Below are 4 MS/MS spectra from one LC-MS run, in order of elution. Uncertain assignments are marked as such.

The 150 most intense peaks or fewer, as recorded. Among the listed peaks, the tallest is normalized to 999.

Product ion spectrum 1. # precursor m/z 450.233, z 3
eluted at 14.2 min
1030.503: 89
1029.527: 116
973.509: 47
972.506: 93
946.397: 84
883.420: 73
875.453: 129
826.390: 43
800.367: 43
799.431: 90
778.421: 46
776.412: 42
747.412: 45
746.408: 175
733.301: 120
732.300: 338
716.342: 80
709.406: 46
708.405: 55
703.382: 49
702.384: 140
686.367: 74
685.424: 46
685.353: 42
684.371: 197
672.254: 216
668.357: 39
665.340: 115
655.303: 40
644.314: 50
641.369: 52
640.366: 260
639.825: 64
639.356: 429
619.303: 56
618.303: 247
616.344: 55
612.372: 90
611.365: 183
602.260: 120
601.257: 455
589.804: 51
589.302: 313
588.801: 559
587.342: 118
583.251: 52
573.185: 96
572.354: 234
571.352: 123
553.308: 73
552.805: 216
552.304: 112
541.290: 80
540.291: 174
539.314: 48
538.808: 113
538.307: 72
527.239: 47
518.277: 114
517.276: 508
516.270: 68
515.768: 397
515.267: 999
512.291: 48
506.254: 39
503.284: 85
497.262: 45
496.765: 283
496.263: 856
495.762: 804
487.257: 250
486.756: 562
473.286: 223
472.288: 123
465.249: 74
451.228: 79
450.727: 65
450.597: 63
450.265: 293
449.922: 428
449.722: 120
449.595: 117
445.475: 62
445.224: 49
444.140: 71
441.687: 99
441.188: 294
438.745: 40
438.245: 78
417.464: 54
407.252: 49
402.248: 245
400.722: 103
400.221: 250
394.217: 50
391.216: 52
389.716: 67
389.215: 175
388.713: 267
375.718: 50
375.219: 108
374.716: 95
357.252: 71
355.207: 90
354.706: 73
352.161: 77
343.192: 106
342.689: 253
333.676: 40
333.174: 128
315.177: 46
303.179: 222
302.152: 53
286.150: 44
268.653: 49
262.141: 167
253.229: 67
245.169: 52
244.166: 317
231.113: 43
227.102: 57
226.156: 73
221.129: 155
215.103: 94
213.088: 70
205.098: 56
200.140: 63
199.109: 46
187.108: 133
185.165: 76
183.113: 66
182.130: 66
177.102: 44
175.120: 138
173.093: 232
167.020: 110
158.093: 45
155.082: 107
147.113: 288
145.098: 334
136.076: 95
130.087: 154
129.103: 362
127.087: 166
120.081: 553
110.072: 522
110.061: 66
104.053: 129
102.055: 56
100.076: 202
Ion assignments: 102.055 is imm. E, 120.081 is imm. F, 129.103 is y1-H2O, 130.087 is y1-NH3, 145.098 is a2, 147.113 is y1, 155.082 is b2-H2O, 173.093 is b2, 262.141 is y2, 302.152 is b3-H2O, 486.756 is y8²⁺, 487.257 is y8²⁺ M+1, 503.284 is y4, 515.267 is y9²⁺, 515.768 is y9²⁺ M+1, 516.270 is y9²⁺ M+2, 588.801 is y10²⁺, 589.302 is y10²⁺ M+1, 589.804 is y10²⁺ M+2, 746.408 is y6, 747.412 is y6 M+1, 875.453 is y7, 972.506 is y8, 973.509 is y8 M+1, 1029.527 is y9
Peptide call: ATFGPEKDQLDK
Confidence: 0.99
Looks chimeric with: EREADMVDVGAR (3+), giving 175.120 is y1, 286.150 is b2, 303.179 is y3, 402.248 is y4, 517.276 is y5, 601.257 is b5, 616.344 is y6, 732.300 is b6, 946.397 is b8

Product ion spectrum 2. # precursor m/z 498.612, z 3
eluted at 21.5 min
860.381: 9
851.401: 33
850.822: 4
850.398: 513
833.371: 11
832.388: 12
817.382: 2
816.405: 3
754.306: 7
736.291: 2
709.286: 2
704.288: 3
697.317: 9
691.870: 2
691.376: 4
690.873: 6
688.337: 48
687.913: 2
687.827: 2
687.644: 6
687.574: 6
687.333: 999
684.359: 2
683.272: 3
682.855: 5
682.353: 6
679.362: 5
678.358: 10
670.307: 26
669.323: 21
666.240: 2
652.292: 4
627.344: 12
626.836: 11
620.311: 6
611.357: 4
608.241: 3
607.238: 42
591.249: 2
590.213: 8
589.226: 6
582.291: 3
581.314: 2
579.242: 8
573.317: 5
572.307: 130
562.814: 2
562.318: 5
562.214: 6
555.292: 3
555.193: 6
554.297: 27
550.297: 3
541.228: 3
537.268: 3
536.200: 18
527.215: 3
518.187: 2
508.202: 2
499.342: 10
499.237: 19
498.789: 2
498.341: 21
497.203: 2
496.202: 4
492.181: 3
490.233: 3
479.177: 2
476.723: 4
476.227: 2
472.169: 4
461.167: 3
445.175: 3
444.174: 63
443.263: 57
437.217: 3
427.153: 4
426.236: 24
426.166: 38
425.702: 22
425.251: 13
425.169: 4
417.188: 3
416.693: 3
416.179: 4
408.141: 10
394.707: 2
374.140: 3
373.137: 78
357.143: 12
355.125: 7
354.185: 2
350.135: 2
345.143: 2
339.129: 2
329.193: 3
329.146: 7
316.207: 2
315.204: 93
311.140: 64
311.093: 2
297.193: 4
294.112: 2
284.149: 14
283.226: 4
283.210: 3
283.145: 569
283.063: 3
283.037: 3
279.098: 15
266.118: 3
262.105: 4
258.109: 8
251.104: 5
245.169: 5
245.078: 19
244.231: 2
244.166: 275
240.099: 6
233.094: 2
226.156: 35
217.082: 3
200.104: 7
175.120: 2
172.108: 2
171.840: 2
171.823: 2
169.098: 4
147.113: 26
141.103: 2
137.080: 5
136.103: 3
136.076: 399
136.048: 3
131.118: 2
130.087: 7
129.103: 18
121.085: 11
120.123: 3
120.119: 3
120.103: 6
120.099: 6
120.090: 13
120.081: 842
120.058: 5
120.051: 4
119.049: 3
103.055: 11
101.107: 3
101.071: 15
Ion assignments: 101.071 is imm. Q, 175.120 is y1, 555.292 is b10²⁺, 562.318 is y10²⁺, 562.814 is y10²⁺ M+1, 611.357 is y5, 626.836 is y11²⁺, 682.353 is y12-NH3²⁺, 682.855 is y12-NH3²⁺ M+1, 690.873 is y12²⁺, 691.376 is y12²⁺ M+1
Peptide call: LQEGGREIPELPR
Confidence: 0.60

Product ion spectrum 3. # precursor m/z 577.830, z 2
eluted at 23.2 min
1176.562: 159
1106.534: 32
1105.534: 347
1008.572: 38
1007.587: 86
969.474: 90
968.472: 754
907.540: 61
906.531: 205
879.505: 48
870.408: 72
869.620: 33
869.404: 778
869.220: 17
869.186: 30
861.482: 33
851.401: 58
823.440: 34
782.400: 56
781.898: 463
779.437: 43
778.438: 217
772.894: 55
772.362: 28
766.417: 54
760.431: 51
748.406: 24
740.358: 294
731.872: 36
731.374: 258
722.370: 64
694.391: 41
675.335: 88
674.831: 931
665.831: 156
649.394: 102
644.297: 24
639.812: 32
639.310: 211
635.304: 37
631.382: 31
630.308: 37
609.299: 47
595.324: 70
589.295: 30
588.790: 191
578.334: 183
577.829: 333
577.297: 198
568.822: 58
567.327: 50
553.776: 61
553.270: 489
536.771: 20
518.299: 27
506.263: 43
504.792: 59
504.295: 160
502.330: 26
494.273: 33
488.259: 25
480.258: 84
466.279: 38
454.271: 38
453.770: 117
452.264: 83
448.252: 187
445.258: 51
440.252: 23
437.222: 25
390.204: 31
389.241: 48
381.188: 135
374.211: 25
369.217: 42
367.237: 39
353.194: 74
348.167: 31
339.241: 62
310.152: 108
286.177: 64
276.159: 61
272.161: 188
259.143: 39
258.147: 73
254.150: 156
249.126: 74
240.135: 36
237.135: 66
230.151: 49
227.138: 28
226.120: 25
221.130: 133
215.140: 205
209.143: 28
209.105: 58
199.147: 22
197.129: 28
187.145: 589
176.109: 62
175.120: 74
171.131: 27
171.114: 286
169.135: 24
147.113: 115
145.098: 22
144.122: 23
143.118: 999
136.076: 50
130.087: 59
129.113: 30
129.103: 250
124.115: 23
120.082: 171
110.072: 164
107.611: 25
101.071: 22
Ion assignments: 120.082 is imm. F, 129.103 is y1-H2O, 130.087 is y1-NH3, 147.113 is y1, 221.130 is a2, 249.126 is b2, 258.147 is y2-H2O, 276.159 is y2, 389.241 is y3, 440.252 is b7²⁺, 445.258 is y7-NH3²⁺, 453.770 is y7²⁺, 454.271 is y7²⁺ M+1, 488.259 is b4-H2O, 502.330 is y4, 504.295 is y8²⁺, 504.792 is y8²⁺ M+1, 506.263 is b4, 568.822 is precursor-H2O²⁺, 577.829 is precursor²⁺, 578.334 is precursor²⁺ M+1, 631.382 is y5-H2O, 649.394 is y5, 748.406 is b6-H2O, 760.431 is y6-H2O, 766.417 is b6, 778.438 is y6, 779.437 is y6 M+1, 861.482 is b7-H2O, 879.505 is b7, 906.531 is y7, 907.540 is y7 M+1, 1007.587 is y8
Peptide call: FTKEFLLEK
Confidence: 0.99
Looks chimeric with: GITIATAHVEYETATR (3+), giving 171.114 is b2, 175.120 is y1, 272.161 is b3, 448.252 is y4, 577.297 is y5, 740.358 is y6, 869.404 is y7, 968.472 is y8, 1105.534 is y9, 1176.562 is y10

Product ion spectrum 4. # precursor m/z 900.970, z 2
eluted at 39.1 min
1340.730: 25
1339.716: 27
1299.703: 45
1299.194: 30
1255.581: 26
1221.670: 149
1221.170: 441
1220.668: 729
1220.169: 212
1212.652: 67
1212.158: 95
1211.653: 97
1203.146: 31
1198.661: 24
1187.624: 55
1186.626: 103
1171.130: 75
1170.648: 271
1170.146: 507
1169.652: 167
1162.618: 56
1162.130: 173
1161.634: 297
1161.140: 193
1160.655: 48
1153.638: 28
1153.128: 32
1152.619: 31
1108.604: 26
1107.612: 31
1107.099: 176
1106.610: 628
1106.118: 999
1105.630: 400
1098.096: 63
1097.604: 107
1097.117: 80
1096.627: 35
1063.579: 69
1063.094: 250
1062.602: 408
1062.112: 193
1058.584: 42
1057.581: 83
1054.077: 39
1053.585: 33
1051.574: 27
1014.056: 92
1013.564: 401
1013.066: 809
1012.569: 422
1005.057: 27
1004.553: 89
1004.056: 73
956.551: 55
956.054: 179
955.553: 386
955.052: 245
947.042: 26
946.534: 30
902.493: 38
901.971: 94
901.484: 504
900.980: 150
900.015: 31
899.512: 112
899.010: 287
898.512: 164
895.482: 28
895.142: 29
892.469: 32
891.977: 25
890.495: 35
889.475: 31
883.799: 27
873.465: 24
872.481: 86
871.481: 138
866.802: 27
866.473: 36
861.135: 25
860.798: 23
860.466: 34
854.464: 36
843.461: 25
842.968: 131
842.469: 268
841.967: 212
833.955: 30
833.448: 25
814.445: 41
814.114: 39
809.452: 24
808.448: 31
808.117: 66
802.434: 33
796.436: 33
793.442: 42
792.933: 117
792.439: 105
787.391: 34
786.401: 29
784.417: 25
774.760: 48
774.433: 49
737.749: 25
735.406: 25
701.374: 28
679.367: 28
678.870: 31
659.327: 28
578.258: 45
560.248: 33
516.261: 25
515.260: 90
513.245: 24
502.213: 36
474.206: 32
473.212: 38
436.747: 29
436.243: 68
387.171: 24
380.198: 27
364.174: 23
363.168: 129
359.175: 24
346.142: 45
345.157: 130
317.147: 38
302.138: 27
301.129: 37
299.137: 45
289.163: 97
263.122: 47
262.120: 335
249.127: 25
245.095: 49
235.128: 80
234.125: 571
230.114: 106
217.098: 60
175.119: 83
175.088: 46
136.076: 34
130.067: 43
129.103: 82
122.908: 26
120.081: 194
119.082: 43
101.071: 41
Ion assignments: 120.081 is imm. F, 175.119 is y1, 502.213 is b5, 701.374 is y5, 1057.581 is y9, 1058.584 is y9 M+1, 1186.626 is y10, 1187.624 is y10 M+1
Peptide call: SGIDEIEGVSIEHLFR
Confidence: 0.90
Looks chimeric with: NFTQSVDLIVNLKELDLSRPENR (3+), giving 262.120 is b2, 289.163 is y2, 363.168 is b3, 515.260 is y4, 578.258 is b5, 871.481 is y7

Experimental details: The study's record names Nitratidesulfovibrio vulgaris str. Hildenborough and Methanococcus maripaludis S2. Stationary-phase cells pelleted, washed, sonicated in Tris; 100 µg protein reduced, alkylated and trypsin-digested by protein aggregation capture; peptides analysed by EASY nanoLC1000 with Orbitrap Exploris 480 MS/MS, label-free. Proteins were cut into peptides with trypsin. Fragmentation: HCD; instrument: Orbitrap Exploris 480.